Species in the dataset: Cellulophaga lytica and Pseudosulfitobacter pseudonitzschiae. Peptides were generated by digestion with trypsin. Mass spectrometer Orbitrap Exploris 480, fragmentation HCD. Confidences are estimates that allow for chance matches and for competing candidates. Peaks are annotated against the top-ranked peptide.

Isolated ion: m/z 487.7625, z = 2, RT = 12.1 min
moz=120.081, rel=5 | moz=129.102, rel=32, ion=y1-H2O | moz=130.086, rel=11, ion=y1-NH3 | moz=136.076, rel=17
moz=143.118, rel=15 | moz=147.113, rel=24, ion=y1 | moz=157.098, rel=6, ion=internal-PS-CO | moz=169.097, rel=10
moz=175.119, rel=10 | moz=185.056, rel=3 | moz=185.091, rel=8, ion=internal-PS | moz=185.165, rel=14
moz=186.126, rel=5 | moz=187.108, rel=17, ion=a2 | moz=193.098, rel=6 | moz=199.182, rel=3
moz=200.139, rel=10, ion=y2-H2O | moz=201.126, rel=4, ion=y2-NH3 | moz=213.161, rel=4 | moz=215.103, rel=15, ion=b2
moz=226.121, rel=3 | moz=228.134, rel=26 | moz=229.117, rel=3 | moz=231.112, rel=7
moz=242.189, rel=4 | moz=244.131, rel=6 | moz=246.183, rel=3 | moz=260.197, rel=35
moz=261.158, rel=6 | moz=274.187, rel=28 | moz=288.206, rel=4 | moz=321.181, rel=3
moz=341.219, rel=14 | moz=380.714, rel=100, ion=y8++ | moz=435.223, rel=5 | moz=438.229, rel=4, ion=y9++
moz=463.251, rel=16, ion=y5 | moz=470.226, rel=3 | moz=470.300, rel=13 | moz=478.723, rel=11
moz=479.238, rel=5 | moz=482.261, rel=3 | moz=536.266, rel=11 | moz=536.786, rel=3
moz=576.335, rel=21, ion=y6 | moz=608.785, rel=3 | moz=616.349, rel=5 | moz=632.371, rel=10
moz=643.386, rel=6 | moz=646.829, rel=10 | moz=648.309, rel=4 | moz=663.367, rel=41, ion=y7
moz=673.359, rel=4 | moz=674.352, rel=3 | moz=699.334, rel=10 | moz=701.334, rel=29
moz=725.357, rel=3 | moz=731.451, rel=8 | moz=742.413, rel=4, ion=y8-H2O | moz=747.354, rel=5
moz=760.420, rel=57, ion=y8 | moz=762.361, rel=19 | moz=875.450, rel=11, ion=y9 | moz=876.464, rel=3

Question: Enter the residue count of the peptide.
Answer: Number of residues: 10.

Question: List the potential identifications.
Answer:
  VDPSLGSTAK (confident)